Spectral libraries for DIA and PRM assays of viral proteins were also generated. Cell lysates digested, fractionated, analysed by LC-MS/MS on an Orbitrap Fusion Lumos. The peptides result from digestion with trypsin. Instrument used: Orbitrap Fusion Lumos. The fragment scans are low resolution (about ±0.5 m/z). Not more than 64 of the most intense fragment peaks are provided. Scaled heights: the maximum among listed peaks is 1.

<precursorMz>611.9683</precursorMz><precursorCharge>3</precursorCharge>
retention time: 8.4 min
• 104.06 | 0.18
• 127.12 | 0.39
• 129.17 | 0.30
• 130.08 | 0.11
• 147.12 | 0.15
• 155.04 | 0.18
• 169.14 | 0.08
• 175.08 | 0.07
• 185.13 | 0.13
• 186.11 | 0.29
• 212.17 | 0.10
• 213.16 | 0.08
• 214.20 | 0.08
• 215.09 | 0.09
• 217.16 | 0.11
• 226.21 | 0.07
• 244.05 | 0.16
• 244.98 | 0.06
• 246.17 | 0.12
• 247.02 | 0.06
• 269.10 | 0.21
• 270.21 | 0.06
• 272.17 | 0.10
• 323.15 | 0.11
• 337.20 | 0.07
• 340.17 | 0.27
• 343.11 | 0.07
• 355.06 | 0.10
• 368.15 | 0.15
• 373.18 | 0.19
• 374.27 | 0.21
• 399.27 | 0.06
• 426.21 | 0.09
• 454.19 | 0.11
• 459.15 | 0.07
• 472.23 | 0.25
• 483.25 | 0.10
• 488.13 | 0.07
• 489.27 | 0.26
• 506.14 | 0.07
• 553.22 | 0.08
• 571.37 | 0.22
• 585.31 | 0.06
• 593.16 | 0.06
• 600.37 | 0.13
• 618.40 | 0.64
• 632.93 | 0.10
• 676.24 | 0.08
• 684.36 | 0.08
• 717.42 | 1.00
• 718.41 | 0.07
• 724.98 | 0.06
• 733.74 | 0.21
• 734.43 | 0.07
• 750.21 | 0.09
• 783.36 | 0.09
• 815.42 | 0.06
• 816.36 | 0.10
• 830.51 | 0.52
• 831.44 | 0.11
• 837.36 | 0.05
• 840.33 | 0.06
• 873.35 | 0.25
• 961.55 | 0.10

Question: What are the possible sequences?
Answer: GPNVDSSTDMLVEDKVK [99%]

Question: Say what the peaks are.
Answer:
- 104.06: imm(M)
- 127.12: a2
- 129.17: y1-H2O
- 147.12: y1
- 155.04: b2
- 246.17: y2
- 269.10: b3
- 340.17: a4
- 368.15: b4
- 374.27: y3
- 472.23: y4-NH3 or y8-H2O^2
- 483.25: b5
- 489.27: y4
- 553.22: b6-NH3
- 618.40: y5
- 632.93: y11^2
- 676.24: y12^2
- 717.42: y6
- 718.41: y6 isotope
- 724.98: y13-H2O^2
- 733.74: y13^2
- 783.36: y14^2
- 830.51: y7
- 831.44: y7 isotope
- 840.33: y15^2
- 873.35: b9
- 961.55: y8

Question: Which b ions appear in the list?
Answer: b2, b3, b4, b5 and b9.

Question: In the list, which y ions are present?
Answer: y1, y2, y3, y4, y5, y6, y7, y8, y11, y12, y13, y14 and y15.